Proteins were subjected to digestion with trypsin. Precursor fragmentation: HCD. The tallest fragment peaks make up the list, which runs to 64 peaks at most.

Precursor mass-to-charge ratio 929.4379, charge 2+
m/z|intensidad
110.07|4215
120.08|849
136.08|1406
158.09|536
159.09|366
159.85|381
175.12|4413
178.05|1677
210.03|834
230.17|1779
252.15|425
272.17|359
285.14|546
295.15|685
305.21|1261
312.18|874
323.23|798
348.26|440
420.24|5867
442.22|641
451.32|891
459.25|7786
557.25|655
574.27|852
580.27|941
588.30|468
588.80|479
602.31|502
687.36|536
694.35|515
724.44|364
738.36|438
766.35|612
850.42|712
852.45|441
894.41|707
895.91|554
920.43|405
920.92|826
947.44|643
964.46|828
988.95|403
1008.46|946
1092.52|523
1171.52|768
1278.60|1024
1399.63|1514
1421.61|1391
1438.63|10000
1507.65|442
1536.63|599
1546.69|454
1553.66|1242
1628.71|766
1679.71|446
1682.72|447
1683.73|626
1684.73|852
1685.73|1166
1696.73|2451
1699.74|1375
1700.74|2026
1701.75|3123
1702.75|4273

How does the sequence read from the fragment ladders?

From precursor m/z 929.4379 and charge 2+, the neutral mass comes to 1856.861 Da.

y series, reading in from the C-terminus, initial value water plus a proton (19.018):
y1 175.12: +156.10 = R
y2 312.18: +137.06 = H
y3 459.25: +147.07 = F
y4 574.27: +115.02 = D
y5 687.36: +113.09 = L/I
y6 850.42: +163.06 = Y
y7 964.46: +114.04 = N
y8 1092.52: +128.06 = Q
y9 1278.60: +186.08 = W
y10 1438.63: +160.03 = C(+57.02)
From the last y ion to the whole peptide (MH+): 419.24 = perhaps D, after taking off the terminal +304.21

Beginning at a proton (1.007), read the b ions from the N-terminus:
b1 420.24: +419.23 = perhaps D, after taking off the terminal +304.21
b2 580.27: +160.03 = C(+57.02)
b3 766.35: +186.08 = W
b4 894.41: +128.06 = Q
b5 1008.46: +114.05 = N
b6 1171.52: +163.06 = Y
b8 1399.63: +228.11 = a mass that would fit D + L/I, or E + V, or M + P
b9 1546.69: +147.06 = F
From the last b ion to the whole peptide (MH+, less water): 293.17 = a mass that would fit H + R

Reading, N- to C-terminus: [419.23 Da]C(+57.02)WQNYLDFHR (unresolved stretches are given as masses). I and L are not distinguished.

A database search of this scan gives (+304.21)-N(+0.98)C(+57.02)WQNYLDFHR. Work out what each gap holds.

419.23 = (+304.21)-N(+0.98) (calculated 419.234)
The whole peptide comes to 1856.859 Da, against 1856.861 measured.

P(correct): 99%
Peak annotations: immonium H at 110.07; immonium F at 120.08; immonium Y at 136.08; y1-NH3 at 158.09; immonium W at 159.09; y1 at 175.12; internal FH at 285.14; y2-NH3 at 295.15; cleaved tag at 305.21; y2 at 312.18; b1 at 420.24; y3-NH3 at 442.22; y3 at 459.25; y4-NH3 at 557.25; y4 at 574.27; b2 at 580.27; y5 at 687.36; a3 at 738.36; b3 at 766.35; y6 at 850.42; b4 at 894.41; precursor-H2O 2+ at 920.43; precursor-NH3 2+ at 920.92; y7-NH3 at 947.44; y7 at 964.46; b5 at 1008.46; y8 at 1092.52; b6 at 1171.52; y9 at 1278.60; b8 at 1399.63; y10-NH3 at 1421.61; y10 at 1438.63; b9 at 1546.69